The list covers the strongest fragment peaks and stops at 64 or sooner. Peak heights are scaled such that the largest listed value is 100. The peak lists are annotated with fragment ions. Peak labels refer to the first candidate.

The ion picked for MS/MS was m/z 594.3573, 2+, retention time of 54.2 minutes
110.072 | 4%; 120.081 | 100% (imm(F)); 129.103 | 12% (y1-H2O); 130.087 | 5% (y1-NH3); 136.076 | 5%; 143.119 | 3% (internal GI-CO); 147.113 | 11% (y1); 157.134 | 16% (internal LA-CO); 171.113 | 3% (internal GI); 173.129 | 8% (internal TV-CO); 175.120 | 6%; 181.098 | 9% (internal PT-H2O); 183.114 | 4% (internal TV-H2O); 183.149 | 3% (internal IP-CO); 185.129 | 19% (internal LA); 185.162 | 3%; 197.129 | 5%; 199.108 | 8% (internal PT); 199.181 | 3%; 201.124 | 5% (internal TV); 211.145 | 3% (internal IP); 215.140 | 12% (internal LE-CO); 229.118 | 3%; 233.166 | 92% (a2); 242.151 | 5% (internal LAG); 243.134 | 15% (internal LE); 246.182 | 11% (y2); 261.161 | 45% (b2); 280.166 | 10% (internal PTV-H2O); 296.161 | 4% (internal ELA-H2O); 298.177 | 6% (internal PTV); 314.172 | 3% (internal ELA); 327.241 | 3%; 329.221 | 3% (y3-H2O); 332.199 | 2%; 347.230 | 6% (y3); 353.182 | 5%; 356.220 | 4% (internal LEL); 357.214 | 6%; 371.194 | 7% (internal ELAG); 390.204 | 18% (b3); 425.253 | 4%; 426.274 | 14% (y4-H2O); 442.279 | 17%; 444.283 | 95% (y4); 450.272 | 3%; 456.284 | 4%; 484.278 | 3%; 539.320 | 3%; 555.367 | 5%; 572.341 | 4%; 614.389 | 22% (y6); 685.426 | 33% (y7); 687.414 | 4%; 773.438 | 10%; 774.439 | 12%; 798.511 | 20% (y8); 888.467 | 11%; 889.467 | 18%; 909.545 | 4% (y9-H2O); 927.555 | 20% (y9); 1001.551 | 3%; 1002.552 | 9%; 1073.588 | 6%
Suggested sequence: FLELAGIPTVK (prob. 99%)
Modified residues: none | Formula: C57H94N12O15 | Calculated mass: 1186.6962 Da | Intensity explained: 80% | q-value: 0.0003 | Precursor neutral mass: 1186.700 Da | Residues the ladder does not order: F1-L2, G6-I7

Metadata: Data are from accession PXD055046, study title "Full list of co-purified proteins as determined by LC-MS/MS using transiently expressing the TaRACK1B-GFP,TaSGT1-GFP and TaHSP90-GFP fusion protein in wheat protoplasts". Taxonomy: Triticum aestivum. Recorded for this sample: material: protoplasts; genotype: transient expression of TaSGT1-GFP; treatment: bait TaSGT1-GFP; time: 16 h after transfection; extract: immunoprecipitation eluate. The peptides come from proteins digested with trypsin. Precursors were fragmented using HCD.